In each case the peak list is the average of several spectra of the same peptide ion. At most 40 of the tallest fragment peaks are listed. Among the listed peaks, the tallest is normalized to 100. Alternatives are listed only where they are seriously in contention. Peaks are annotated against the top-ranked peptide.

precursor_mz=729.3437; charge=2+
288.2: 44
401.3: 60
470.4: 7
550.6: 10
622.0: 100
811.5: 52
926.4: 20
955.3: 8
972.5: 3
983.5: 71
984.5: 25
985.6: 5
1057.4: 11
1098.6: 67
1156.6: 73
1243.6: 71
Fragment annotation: 288.2 [y2 +LR]; 401.3 [y3 +I]; 811.5 [y6 +C[Carbamidomethyl]HI]; 926.4 [y7 +D]; 983.5 [y8 +G]; 1098.6 [y9 +N[Deamidated]]; 622.0 [y11++ +SG]; 1057.4 [b10]; 984.5 [y8 isotope]
Candidate: NTSGN[Deamidated]GDC[Carbamidomethyl]HIILR
P(correct): 99%
Molecular formula: C58H96N20O22S; Calculated monoisotopic mass: 1456.6729 Da; Share of listed intensity explained: 72%; Backbone bonds with an ion: 7 of 12; From protein: Phospho-2-dehydro-3-deoxyheptonate aldolase, Phe-sensitive (aroG, P0AB91); Residues the ladder does not order: N1-T2, S3-G4, C8-I10, L12-R13

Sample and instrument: Source organism: Escherichia coli. Fragmentation method: HCD. Fragments were measured at unit resolution, so match them within 0.5 m/z.